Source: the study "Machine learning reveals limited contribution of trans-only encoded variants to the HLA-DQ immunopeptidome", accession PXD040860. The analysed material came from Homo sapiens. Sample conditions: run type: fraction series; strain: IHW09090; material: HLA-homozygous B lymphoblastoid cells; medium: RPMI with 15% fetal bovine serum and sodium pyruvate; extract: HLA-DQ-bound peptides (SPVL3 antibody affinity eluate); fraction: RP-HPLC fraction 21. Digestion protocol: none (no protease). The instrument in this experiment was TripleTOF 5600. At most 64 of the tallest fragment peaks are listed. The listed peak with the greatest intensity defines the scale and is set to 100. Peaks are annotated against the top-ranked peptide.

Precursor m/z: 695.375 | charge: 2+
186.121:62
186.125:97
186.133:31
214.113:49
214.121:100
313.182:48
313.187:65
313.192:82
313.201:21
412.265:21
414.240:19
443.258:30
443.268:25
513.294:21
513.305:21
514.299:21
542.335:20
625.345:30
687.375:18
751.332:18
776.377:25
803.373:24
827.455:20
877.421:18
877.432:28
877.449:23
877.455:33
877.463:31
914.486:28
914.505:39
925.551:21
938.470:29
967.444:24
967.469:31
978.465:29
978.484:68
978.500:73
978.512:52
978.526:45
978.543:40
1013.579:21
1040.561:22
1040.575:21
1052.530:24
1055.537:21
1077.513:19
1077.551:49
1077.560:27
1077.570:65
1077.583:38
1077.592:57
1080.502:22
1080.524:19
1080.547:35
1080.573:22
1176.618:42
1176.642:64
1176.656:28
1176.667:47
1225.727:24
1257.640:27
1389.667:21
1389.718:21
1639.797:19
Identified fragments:
a2: 186.125
b2: 214.121
b3: 313.187
b5: 513.305
y9: 877.449
b10: 925.551
y10: 978.500
b11: 1040.575
y11: 1077.560
y12: 1176.618
Putative peptide: NVVVTGGKVADM(ox)AL
Estimated confidence: highly likely
PTMs: oxidation on M12
Share of listed intensity explained: 22%
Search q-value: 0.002
Precursor neutral mass: 1388.735 Da
Order taken from the database: N1-V2, G6-A10, M12-L14